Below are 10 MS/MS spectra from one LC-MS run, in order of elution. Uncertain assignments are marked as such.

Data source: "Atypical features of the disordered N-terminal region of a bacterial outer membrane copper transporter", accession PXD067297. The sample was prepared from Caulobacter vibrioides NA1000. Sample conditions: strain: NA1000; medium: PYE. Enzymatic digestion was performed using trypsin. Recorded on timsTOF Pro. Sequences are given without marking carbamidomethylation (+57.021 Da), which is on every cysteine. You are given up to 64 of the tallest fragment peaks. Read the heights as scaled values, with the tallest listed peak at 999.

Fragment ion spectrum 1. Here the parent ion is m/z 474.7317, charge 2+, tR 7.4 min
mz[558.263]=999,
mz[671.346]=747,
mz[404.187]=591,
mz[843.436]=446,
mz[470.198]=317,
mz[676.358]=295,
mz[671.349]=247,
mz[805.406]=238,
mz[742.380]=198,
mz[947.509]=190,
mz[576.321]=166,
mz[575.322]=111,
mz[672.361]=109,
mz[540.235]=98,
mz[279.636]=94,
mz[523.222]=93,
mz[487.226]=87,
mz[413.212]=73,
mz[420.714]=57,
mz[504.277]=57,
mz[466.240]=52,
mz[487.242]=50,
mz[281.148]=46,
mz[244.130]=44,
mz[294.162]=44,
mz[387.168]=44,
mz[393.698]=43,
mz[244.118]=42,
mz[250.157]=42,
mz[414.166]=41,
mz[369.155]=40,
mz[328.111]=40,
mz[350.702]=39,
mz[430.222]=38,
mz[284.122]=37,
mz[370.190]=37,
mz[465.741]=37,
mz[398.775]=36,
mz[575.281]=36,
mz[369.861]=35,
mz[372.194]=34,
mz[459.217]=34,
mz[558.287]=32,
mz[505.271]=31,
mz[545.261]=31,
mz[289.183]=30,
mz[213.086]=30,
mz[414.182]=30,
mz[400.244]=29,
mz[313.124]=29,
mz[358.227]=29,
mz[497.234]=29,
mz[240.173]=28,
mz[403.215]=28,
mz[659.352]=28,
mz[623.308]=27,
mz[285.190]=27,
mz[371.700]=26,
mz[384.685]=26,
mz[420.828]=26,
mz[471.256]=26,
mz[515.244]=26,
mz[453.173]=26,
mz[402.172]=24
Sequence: unknown
Measured neutral mass: 947.449 Da

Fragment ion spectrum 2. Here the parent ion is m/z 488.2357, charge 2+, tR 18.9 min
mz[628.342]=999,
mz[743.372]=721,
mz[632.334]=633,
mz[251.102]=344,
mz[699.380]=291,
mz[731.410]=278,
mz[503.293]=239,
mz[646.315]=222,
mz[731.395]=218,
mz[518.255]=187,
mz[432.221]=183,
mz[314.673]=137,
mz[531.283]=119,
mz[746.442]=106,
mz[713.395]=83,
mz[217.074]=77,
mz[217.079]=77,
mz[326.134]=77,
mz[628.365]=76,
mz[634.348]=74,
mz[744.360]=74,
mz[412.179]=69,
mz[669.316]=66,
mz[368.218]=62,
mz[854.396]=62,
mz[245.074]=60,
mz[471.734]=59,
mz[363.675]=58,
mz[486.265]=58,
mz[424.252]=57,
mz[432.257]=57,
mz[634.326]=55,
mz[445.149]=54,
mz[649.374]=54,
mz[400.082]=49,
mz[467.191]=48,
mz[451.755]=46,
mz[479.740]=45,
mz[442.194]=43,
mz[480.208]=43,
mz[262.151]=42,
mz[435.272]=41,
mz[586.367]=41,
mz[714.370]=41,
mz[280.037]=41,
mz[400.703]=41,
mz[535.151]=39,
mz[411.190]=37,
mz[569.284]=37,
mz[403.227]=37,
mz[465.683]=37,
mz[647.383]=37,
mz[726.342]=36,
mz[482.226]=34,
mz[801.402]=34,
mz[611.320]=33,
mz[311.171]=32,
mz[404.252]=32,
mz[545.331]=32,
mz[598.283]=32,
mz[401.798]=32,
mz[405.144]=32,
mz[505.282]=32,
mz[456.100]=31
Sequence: DEVEALGSR
Assignment confidence: more likely than not
Measured neutral mass: 974.457 Da
Annotation: 217.079 -> a2; 245.074 -> b2; 262.151 -> y2; 326.134 -> b3-H2O; 432.257 -> y4; 486.265 -> y5-NH3; 503.293 -> y5; 632.334 -> y6; 713.395 -> y7-H2O; 714.370 -> y7-NH3; 731.410 -> y7

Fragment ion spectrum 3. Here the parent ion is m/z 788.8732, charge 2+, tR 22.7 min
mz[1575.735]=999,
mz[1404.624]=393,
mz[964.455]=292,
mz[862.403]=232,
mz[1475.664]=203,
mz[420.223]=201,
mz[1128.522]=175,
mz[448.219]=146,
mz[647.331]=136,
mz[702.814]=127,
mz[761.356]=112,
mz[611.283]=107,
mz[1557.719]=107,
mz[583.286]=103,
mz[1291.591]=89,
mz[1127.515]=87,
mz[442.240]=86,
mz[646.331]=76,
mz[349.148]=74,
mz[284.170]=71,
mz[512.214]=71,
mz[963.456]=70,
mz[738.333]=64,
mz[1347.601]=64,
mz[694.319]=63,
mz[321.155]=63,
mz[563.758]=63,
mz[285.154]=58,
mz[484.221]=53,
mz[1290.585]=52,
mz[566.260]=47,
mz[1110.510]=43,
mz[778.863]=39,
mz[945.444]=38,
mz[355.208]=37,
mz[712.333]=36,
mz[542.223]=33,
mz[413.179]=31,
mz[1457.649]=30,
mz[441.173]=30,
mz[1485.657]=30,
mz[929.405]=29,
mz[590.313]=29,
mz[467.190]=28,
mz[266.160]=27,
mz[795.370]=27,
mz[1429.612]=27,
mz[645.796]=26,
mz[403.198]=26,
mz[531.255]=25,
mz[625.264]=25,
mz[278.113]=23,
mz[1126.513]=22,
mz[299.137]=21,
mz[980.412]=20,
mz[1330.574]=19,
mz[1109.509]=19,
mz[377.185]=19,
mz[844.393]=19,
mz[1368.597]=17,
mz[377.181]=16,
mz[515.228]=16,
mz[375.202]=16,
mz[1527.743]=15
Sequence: unassigned
Measured neutral mass: 1575.732 Da
A peptide near this m/z would explain some peaks: VAGGYYTTDGFSAHK, 2+, precursor 787.37. Ions: 284.170 -> y2; 285.154 -> b4; 355.208 -> y3; 442.240 -> y4; 448.219 -> b5; 611.283 -> b6; 646.331 -> y6; 712.333 -> b7; 761.356 -> y7; 862.403 -> y8; 963.456 -> y9; 1126.513 -> y10

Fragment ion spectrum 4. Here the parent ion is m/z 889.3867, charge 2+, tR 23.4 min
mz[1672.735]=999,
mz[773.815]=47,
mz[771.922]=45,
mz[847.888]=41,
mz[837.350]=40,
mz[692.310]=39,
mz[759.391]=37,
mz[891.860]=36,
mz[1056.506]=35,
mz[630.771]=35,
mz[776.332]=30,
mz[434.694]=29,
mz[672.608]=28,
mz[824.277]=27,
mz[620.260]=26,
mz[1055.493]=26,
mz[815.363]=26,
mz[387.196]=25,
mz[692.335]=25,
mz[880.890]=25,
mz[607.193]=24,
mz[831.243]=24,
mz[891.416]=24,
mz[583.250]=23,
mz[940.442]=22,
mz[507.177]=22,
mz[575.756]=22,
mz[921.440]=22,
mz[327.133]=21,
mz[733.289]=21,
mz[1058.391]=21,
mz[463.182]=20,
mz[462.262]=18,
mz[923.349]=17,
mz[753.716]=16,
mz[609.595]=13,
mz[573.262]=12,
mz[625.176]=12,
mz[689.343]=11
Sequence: unidentified
Measured neutral mass: 1776.759 Da

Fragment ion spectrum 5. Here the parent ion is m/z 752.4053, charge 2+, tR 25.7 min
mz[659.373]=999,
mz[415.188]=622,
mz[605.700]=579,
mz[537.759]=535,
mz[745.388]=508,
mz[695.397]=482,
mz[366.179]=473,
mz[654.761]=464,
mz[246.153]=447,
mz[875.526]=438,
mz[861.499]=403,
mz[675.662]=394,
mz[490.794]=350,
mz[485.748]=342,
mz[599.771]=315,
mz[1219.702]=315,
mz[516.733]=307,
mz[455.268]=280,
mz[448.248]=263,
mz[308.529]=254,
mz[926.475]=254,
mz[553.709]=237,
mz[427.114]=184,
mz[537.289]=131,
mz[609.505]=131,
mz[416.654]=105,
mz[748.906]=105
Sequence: unknown
Measured neutral mass: 1502.796 Da

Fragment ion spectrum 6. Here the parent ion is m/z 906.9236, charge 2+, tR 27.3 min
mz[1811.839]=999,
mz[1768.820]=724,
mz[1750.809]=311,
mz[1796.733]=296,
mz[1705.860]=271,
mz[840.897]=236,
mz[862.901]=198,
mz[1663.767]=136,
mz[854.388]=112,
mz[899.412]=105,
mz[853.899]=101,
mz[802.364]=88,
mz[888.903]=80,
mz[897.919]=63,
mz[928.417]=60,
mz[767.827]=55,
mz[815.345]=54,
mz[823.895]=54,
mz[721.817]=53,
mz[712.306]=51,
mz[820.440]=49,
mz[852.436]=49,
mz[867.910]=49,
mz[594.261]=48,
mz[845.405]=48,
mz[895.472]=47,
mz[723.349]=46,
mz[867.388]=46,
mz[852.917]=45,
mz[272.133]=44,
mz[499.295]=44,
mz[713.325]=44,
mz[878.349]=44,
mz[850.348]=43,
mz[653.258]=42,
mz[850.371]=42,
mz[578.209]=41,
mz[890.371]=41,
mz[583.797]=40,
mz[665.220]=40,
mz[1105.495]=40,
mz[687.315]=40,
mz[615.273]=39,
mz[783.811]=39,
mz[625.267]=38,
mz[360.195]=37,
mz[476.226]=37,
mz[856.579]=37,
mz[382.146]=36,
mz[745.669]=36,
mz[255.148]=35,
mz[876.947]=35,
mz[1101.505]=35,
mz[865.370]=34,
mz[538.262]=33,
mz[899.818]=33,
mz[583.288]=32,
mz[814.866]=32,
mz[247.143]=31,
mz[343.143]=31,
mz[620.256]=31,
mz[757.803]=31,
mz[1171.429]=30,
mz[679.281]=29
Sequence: none found
Measured neutral mass: 1811.833 Da

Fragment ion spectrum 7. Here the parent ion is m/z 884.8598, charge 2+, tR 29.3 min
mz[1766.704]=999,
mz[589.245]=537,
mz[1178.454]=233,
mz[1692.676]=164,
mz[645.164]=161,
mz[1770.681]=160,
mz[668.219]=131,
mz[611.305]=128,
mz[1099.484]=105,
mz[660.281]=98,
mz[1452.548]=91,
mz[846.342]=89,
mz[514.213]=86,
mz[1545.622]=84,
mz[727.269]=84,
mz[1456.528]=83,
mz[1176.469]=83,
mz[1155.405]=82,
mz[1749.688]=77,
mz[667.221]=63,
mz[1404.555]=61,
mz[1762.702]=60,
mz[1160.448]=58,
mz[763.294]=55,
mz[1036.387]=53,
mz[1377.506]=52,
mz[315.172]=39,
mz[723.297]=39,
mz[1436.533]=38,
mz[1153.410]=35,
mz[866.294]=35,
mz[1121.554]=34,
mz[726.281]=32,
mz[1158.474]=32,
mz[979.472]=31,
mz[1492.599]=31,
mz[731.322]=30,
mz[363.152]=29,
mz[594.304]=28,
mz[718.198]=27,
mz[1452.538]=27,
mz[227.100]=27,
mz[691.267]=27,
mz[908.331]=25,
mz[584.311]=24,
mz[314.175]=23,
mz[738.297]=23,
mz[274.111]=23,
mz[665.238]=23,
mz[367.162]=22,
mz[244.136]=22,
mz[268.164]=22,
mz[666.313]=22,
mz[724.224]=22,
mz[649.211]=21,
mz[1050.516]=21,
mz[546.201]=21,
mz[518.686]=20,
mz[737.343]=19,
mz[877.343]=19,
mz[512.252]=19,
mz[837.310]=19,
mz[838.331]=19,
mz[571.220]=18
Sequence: unassigned
Measured neutral mass: 1767.705 Da

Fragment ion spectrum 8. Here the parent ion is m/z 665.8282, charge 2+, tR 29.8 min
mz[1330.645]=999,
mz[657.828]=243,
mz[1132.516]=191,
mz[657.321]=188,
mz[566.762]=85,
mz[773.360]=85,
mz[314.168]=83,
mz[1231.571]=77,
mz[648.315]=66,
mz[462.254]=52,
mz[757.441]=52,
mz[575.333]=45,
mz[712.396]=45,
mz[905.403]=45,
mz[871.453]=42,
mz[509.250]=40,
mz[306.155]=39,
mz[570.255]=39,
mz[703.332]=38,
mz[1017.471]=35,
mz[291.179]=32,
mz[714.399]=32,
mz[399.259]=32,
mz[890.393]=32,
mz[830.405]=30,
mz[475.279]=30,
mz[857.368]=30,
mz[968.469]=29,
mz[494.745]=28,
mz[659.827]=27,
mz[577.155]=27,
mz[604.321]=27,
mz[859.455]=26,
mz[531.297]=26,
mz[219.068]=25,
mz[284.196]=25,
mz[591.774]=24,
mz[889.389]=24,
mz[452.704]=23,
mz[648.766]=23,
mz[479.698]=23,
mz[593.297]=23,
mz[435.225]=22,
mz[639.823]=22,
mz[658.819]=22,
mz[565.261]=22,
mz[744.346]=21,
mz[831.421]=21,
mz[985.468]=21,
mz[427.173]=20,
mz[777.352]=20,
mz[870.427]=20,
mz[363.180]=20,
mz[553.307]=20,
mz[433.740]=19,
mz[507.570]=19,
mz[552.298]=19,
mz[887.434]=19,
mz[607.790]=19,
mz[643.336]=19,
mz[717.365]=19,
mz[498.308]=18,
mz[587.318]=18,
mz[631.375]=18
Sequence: not identified
Measured neutral mass: 1329.642 Da

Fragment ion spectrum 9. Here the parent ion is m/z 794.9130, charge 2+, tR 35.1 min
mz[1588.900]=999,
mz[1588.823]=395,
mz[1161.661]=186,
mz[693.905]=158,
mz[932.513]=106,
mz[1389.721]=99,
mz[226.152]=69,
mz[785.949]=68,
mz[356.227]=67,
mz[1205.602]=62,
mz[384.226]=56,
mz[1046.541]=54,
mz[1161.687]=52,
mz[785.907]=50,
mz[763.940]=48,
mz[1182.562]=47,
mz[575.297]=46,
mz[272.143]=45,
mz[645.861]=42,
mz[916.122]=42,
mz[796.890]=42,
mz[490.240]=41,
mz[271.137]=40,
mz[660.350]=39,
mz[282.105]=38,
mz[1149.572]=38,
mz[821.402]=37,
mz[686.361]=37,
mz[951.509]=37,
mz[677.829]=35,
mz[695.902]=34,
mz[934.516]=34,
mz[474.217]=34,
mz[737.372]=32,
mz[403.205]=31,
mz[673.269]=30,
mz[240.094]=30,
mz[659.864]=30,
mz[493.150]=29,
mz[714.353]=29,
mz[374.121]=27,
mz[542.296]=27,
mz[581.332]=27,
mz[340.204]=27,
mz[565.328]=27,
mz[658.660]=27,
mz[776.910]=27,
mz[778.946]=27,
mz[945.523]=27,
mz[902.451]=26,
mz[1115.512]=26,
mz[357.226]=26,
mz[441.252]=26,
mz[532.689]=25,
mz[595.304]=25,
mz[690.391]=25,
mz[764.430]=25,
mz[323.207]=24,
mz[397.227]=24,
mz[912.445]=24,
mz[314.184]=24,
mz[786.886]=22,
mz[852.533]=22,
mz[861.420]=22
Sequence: not identified
Measured neutral mass: 1587.811 Da

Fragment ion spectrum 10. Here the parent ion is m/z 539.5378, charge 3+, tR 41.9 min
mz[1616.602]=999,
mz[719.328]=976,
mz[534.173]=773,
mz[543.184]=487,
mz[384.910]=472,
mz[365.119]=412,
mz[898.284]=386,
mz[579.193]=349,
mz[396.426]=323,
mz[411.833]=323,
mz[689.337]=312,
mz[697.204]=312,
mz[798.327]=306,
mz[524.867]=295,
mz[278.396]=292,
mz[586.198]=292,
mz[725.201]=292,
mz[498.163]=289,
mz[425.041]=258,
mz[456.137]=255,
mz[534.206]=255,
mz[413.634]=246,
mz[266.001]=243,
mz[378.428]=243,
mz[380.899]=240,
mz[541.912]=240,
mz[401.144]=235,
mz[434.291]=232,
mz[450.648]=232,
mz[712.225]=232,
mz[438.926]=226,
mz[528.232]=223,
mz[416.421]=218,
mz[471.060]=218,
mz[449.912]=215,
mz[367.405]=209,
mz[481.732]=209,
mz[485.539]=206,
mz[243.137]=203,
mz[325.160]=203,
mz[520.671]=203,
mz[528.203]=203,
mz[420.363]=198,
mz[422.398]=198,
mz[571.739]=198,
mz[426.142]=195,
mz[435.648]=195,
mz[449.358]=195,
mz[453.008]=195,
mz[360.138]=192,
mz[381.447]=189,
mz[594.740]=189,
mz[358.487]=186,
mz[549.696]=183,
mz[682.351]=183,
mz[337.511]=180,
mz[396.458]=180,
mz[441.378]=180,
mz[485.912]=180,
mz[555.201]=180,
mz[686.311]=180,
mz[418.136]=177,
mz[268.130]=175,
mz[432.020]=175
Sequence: unidentified
Measured neutral mass: 1615.592 Da